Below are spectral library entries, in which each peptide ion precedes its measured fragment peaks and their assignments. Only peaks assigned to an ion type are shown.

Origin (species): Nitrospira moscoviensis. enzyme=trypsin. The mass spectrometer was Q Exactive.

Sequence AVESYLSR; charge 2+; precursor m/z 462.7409
72.0813 48 immonium V
84.0446 6 immonium E-H2O
86.0967 41 immonium L/I
102.0550 10 immonium E
136.0751 24 immonium Y
143.1173 100 a2
158.0919 4 y1-NH3
171.1122 28 b2
175.1180 24 y1
245.1218 5 y2-NH3
262.1489 13 y2
375.2341 6 y3
380.1417 4 internal-ESY
538.2954 8 y4
625.3290 21 y5
754.3699 39 y6
Match probability: 99%

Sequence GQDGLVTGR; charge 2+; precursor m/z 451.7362
72.0813 28 immonium V
84.0447 19 immonium Q-NH3
86.0967 88 immonium L/I
101.0713 18 immonium Q
112.0870 23 immonium R-NH3
157.1084 10 y1-H2O
158.0923 28 a2
169.0599 80 b2-NH3
175.1182 78 y1
186.0866 80 b2
215.1154 11 y2-NH3
232.1393 16 y2
284.0867 34 b3-NH3
286.1392 18 internal-DGL
316.1613 12 y3-NH3
333.1852 68 y3
432.2549 90 y4
442.7299 14 p-H2O(2+)
443.2230 10 p-NH3(2+)
545.3364 14 y5
602.3596 92 y6
717.3846 100 y7
Match probability: 99%

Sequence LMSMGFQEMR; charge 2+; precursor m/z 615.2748
86.0967 100 immonium L/I
101.0710 18 immonium Q
104.0530 29 immonium M
112.0868 10 immonium R-NH3
120.0801 33 immonium F
158.0919 9 y1-NH3
175.1181 61 y1
217.1356 92 a2
245.1297 35 b2
276.1002 13 internal-SMG
306.1570 30 y2
314.1518 8 b3-H2O
332.1646 10 b3
563.2592 11 y4
710.3206 15 y5
767.3475 58 y6
898.3758 22 y7
985.4142 93 y8
1116.4602 13 y9
Match probability: 99%

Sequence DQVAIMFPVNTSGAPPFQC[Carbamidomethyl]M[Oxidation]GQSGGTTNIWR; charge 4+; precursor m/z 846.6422
244.0917 100 b2
245.1277 12 internal-FP
266.1486 5 internal-APP
276.1338 6 internal-FQ
284.1955 7 internal-VAI
308.0725 5 internal-C[Carbamidomethyl]M[Oxidation]
311.1707 19 internal-PVN
316.1687 8 internal-AIM
333.1207 5 internal-M[Oxidation]GQ
342.1804 11 internal-PPF
343.1588 56 b3
361.1965 26 y2
373.1864 8 internal-PFQ
397.1674 5 b4-NH3
412.2180 16 internal-PVNT
414.1967 43 b4
470.2367 26 internal-PPFQ
474.2805 10 y3
510.2575 5 b5-NH3
527.2797 22 b5
571.2947 5 y4-NH3
588.3210 12 y4
630.2665 5 internal-PPFQC[Carbamidomethyl]
658.3220 15 b6
689.3688 6 y5
790.4096 8 y6
805.3810 6 b7
904.4581 40 y8
944.9379 57 y17-CH4SO(2+)
973.4728 8 y9-H2O
976.9368 52 y17(2+)
991.4918 41 y9
1119.5496 8 y10
1176.5768 27 y11
1259.5988 10 y12-CH4SO
1419.6372 20 y13-CH4SO
1483.6444 8 y13
Match probability: 99%